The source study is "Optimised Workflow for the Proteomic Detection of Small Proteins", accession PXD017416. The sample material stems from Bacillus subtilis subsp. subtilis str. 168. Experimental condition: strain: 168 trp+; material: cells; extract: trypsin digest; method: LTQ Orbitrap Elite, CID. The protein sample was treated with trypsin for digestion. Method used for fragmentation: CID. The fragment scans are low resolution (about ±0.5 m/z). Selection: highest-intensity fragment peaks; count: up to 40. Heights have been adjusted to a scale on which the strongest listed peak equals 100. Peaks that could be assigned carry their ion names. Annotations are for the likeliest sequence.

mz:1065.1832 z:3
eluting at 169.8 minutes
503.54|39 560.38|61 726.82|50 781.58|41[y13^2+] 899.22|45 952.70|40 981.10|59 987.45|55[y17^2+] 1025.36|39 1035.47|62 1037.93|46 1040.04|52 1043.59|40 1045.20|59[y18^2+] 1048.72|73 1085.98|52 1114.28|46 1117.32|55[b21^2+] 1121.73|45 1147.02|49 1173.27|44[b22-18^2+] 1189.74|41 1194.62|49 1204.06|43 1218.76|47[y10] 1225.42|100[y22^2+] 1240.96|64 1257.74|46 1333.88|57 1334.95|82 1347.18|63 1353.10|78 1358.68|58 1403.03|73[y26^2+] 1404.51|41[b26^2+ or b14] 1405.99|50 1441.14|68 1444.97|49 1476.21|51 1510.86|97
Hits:
* YLLANGLGSDTDIAVQ[+0.9840]DDIEEEESLDIVR [30%]
* YLLAN[+0.9840]GLGSDTDIAVQDDIEEEESLDIVR [25%]
* YLLANGLGSDTDIAVQDDIEEEESLDIVR via the M+1 peak [5%]
Observed mass: 3192.528 Da